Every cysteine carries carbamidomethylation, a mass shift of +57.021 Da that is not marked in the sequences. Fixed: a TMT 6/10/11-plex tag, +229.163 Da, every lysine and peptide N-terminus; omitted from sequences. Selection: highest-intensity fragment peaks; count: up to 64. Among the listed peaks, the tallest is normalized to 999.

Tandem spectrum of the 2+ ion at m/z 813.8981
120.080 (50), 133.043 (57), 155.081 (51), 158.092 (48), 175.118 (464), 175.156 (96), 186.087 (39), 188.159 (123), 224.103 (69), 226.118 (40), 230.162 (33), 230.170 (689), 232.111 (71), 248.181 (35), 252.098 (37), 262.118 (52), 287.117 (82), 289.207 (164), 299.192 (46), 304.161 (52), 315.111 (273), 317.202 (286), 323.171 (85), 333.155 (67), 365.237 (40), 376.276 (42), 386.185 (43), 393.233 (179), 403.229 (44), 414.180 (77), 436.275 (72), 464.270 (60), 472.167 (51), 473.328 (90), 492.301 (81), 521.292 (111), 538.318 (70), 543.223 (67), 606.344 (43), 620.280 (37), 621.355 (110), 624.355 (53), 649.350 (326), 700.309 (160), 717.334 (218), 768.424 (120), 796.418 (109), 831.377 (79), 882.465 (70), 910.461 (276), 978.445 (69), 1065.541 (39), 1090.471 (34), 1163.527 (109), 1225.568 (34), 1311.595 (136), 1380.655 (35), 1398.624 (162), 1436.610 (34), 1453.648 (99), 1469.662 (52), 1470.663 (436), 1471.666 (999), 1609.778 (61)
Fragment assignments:
y1 +R	175.118
y2 +E	304.161
y3 +V	403.229
y5 +GC	620.280
y6 +P	717.334
y7 +N	831.377
y8 +F	978.445
y10 +GQ	1163.527
b1 +S	317.202
b2 +F	464.270
b3 +G	521.292
b4 +Q	649.350
b5 +F	796.418
b6 +N	910.461
y1-NH3	158.092
y6-NH3	700.309
a1	289.207
a2	436.275
a4	621.355
a5	768.424
a6	882.465
int. PGC	315.111
int. FGQ	333.155
int. PGCV	414.180
int. PGCVE	543.223
F immonium	120.080
C(cam) immonium	133.043
intact tag	230.170
Suggested sequence: SFGQFNPGCVER (secure, 99%)
Calculated mass: 1625.7823 Da; Matched intensity: 54%; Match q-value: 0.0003; Protein's organism: Mus musculus; Observed mass: 1625.782 Da

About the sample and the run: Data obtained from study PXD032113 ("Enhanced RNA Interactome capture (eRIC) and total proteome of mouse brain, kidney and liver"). The sample was taken from Mus musculus. Recorded for this sample: strain: C57BL/6J; genotype: wild type. Digestion of the proteins employed trypsin. Instrument used: Orbitrap Fusion Lumos.